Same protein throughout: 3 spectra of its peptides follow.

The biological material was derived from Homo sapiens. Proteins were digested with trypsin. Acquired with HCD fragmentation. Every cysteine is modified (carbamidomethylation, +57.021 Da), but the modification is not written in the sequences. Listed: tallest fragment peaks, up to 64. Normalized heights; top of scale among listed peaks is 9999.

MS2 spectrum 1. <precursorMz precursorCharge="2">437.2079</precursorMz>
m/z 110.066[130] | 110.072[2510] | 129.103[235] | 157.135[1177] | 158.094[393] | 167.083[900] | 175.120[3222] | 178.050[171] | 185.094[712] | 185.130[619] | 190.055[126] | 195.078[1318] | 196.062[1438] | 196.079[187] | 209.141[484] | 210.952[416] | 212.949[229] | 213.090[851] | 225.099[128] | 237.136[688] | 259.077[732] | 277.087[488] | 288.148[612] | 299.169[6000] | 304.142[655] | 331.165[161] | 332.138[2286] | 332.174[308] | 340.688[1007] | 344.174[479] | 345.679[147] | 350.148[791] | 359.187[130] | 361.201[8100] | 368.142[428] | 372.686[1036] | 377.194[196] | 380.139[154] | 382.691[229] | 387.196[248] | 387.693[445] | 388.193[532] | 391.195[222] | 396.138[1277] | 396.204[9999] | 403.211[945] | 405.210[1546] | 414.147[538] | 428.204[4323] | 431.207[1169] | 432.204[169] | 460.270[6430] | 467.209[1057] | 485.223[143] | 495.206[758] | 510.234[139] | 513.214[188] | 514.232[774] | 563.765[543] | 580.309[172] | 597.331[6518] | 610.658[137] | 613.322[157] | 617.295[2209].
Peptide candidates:
* EM(ox)HVWR, firm
Peak assignments: 175.120 = y1 +R, 361.201 = y2 +W, 460.270 = y3 +V, 597.331 = y4 +H, 299.169 = y4++, 372.686 = y5++ +M(ox), 277.087 = b2 +EM(ox), 414.147 = b3 +H, 513.214 = b4 +V, 350.148 = b5++ +W, 158.094 = y1-NH3, 344.174 = y2-NH3, 340.688 = y5-CH4SO++, 213.090 = b2-CH4SO, 259.077 = b2-H2O, 396.138 = b3-H2O, 495.206 = b4-H2O, 485.223 = a4, 405.210 = p-CH4SO++, 428.204 = p-H2O++, 209.141 = internal HV-CO, 237.136 = internal HV, 110.072 = imm H

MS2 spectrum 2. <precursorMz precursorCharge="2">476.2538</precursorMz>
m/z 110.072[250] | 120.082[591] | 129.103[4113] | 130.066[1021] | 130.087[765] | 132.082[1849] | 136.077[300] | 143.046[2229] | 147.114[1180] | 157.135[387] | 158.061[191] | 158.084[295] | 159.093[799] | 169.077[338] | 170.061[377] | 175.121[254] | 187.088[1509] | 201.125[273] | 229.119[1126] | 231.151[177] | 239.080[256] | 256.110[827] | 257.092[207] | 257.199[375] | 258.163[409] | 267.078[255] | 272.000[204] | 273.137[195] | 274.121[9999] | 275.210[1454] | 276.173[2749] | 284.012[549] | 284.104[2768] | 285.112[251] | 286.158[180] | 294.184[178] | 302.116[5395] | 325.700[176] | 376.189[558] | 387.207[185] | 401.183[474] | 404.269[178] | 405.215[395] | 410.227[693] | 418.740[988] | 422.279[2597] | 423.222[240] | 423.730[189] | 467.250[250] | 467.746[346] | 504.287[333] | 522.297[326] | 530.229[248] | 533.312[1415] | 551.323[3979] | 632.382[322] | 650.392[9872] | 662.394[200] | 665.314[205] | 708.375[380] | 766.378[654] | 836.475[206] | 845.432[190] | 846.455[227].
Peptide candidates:
* N(deam)WVEFKK, firm
Peak assignments: 147.114 = y1 +K, 275.210 = y2 +K, 422.279 = y3 +F, 551.323 = y4 +E, 650.392 = y5 +V, 325.700 = y5++, 836.475 = y6 +W, 418.740 = y6++, 302.116 = b2 +N(deam)W, 401.183 = b3 +V, 530.229 = b4 +E, 129.103 = y1-H2O, 130.087 = y1-NH3, 257.199 = y2-H2O, 404.269 = y3-H2O, 533.312 = y4-H2O, 632.382 = y5-H2O, 410.227 = y6-NH3++, 284.104 = b2-H2O, 274.121 = a2, 467.250 = p-H2O++, 201.125 = internal VE-CO, 229.119 = internal VE, 258.163 = internal WV-CO, 276.173 = internal FK, 286.158 = internal WV, 376.189 = internal VEF, 387.207 = internal EFK-H2O, 405.215 = internal EFK, 504.287 = internal VEFK, 120.082 = imm F, 159.093 = imm W

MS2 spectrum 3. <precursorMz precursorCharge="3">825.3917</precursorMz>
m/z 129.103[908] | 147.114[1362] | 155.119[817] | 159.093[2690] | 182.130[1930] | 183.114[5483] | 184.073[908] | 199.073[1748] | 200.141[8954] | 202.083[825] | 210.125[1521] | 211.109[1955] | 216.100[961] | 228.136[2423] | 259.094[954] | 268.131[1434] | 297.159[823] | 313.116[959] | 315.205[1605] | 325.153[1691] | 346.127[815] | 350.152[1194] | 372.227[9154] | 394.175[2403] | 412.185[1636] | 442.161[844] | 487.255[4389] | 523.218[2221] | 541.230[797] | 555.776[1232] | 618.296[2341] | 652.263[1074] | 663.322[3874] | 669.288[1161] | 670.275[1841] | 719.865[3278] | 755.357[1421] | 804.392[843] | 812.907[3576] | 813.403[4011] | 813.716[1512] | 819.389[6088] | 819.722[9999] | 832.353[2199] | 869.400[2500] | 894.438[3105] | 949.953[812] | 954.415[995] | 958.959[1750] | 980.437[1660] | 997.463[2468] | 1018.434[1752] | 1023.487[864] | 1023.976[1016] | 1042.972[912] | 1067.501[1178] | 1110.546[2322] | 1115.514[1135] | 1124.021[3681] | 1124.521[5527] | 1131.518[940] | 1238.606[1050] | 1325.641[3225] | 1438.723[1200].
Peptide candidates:
* QVGGSEEYWLSQIQNHMN(deam)GPAK, firm
Peak assignments: 147.114 = y1 +K, 315.205 = y3 +PA, 372.227 = y4 +G, 487.255 = y5 +N(deam), 618.296 = y6 +M, 755.357 = y7 +H, 869.400 = y8 +N, 997.463 = y9 +Q, 1110.546 = y10 +I, 555.776 = y10++, 1238.606 = y11 +Q, 1325.641 = y12 +S, 663.322 = y12++, 1438.723 = y13 +L, 719.865 = y13++, 812.907 = y14++ +W, 894.438 = y15++ +Y, 958.959 = y16++ +E, 1023.487 = y17++ +E, 1124.021 = y20++ +GGS, 228.136 = b2 +QV, 129.103 = y1-H2O, 980.437 = y9-NH3, 804.392 = y14-NH3++, 949.953 = y16-H2O++, 1115.514 = y20-NH3++, 210.125 = b2-H2O, 211.109 = b2-NH3, 268.131 = b3-NH3, 325.153 = b4-NH3, 412.185 = b5-NH3, 541.230 = b6-NH3, 669.288 = b7-H2O, 670.275 = b7-NH3, 832.353 = b8-H2O, 1018.434 = b9-H2O, 1131.518 = b10-H2O, 1042.972 = b18-H2O++, 200.141 = a2, 819.389 = p-H2O+++, 819.722 = p-NH3+++, 184.073 = internal GGS-H2O, 202.083 = internal GGS, 216.100 = internal SQ, 259.094 = internal EE, 346.127 = internal SEE, 350.152 = internal YW, 159.093 = imm W, 813.403 = y14++ 13C, 1124.521 = y20++ 13C

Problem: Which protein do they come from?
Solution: Activity-regulated cytoskeleton-associated protein (ARC, Q7LC44).

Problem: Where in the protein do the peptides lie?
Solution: EMHVWR (112-117), QVGGSEEYWLSQIQNHMNGPAK (230-251), NWVEFKK (263-269).

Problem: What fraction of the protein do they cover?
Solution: 35/396 residues (9%).